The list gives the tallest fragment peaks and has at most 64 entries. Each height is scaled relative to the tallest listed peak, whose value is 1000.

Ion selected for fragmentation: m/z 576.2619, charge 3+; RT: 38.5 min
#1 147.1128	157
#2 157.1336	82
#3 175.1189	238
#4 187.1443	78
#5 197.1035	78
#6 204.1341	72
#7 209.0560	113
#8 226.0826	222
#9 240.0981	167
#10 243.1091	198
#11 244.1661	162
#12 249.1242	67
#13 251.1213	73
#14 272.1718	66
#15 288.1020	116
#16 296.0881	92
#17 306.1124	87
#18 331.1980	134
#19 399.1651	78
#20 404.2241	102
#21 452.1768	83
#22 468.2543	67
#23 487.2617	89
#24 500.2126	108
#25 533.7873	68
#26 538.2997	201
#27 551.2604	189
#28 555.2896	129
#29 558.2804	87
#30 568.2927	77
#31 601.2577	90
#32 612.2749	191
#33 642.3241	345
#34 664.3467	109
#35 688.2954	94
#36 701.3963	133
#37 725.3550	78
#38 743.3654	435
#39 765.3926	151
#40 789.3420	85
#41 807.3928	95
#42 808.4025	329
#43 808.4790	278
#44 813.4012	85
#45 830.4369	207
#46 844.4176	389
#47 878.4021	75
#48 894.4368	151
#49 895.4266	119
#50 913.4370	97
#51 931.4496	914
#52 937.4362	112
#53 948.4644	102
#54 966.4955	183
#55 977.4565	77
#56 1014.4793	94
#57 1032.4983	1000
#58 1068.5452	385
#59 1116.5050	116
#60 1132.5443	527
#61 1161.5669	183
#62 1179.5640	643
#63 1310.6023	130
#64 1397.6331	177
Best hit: NQSSMFTSTTSSHSPK
Chance of being right: 99%
Chemical formula: C70H111N21O28S
Mass error: +0.6 ppm
Observed mass: 1725.764 Da
Order taken from the database: N1-Q2
Ion assignments: 147.1128 = y1+, 244.1661 = y2+, 331.1980 = y3+, 468.2543 = y4+, 555.2896 = y5+, 642.3241 = y6+, 743.3654 = y7+, 844.4176 = y8+, 931.4496 = y9+, 1032.4983 = y10+, 1179.5640 = y11+, 1310.6023 = y12+, 1397.6331 = y13+, 243.1091 = b2+, 725.3550 = y7-H2O+, 913.4370 = y9-H2O+, 1014.4793 = y10-H2O+, 226.0826 = b2-NH3+, 399.1651 = b4-H2O+, 249.1242 = internal-FT, 288.1020 = internal-SSM-H2O, 306.1124 = internal-SSM

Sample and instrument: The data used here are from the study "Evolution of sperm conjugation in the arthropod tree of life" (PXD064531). Recorded for this sample: organism: Cuerna striata; material: spermatostyles (pooled from several males); extract: SDS-PAGE gel slice, in-gel tryptic digest; fraction: gel slice 2. Enzyme used for proteolysis: trypsin. Instrument = Orbitrap Fusion Lumos.